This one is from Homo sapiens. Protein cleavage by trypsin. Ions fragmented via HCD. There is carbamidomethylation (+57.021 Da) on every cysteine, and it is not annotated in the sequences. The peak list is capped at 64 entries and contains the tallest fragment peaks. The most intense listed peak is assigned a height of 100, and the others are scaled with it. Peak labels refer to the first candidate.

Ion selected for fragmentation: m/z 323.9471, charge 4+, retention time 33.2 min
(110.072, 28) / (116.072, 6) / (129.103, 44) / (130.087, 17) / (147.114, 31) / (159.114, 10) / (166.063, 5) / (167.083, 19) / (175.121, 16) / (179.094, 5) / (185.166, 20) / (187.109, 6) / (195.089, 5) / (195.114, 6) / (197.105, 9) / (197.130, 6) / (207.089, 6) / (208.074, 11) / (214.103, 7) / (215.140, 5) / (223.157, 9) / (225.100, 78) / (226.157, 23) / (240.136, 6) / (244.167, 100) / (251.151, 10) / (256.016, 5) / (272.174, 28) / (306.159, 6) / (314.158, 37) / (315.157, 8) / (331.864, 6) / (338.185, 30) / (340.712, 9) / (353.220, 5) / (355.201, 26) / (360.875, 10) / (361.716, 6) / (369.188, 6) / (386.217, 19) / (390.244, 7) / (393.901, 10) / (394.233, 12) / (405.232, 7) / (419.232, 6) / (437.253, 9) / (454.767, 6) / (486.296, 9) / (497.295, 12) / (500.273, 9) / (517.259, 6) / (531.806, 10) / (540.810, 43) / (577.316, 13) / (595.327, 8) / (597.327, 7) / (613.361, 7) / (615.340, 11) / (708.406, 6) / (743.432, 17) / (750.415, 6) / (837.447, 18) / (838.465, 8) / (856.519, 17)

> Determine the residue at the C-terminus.
Lysine (K).

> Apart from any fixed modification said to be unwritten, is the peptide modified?
No modification to report.

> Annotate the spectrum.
[(147.114, "y1 +K"), (244.167, "y2 +P"), (187.109, "y3^2 +E"), (486.296, "y4 +L"), (615.340, "y5 +E"), (743.432, "y6 +K"), (856.519, "y7 +I"), (497.295, "y8^2 +H"), (331.864, "y8^3"), (540.810, "y9^2 +S"), (360.875, "y9^3"), (393.901, "y10^3 +V"), (437.253, "b4"), (129.103, "y1-18"), (130.087, "y1-17"), (226.157, "y2-18"), (355.201, "y3-18"), (597.327, "y5-18"), (531.806, "y9-18^2"), (185.166, "a2"), (197.105, "internal SH-28"), (207.089, "internal SH-18"), (223.157, "internal HI-28"), (225.100, "internal SH"), (251.151, "internal HI"), (338.185, "internal SHI"), (500.273, "internal KELE"), (110.072, "imm H"), (394.233, "y10^3 M+1")]

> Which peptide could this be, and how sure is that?
LVSHIKELEPK
Probability correct: 0.99

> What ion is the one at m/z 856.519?
The m/z 856.519 peak is y7, meaning the last 7 residues (IKELEPK), charge 1+.

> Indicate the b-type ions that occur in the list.
b4.

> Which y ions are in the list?
y1, y2, y3, y4, y5, y6, y7, y8, y9 and y10.